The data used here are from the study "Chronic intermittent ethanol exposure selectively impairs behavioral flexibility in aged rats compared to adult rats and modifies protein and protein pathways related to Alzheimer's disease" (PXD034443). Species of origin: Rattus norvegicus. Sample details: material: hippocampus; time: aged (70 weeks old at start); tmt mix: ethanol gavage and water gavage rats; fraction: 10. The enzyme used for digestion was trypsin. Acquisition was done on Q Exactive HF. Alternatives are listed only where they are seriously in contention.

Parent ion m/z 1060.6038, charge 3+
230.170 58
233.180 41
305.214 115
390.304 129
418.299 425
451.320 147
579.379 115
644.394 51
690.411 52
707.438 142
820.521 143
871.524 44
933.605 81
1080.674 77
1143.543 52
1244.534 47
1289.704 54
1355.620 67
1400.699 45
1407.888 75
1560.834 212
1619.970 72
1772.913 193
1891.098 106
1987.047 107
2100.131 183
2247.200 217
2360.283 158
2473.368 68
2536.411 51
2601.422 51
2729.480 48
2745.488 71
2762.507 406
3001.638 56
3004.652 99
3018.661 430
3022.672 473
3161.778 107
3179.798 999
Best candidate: [+304.2071]-LPEVQGVFDRDPDTLLFLLQQK[+304.2071]
P(correct): 0.99
Modifications: a TMTpro tag on the N-terminus and a TMTpro tag on K22 | Error: +0.3 ppm | Backbone bonds with an ion: 13 of 21 | Observed mass: 3178.790 Da | Order not shown by the fragments: P2-E3, V4-Q5, G6-D9, R10-D11, P12-D13, T14-L15
Fragment assignments: 451.320 = y1; 579.379 = y2; 707.438 = y3; 820.521 = y4; 933.605 = y5; 1080.674 = y6; 1407.888 = y9; 1619.970 = y11; 1891.098 = y13; 2536.411 = y19; 2762.507 = y21; 418.299 = b1; 644.394 = b3; 871.524 = b5; 1289.704 = b9; 1560.834 = b11; 1772.913 = b13; 1987.047 = b15; 2100.131 = b16; 2247.200 = b17; 2360.283 = b18; 2473.368 = b19; 2601.422 = b20; 2729.480 = b21; 690.411 = y3-NH3; 2745.488 = y21-NH3; 390.304 = a1; 3179.798 = parent; 305.214 = tag ion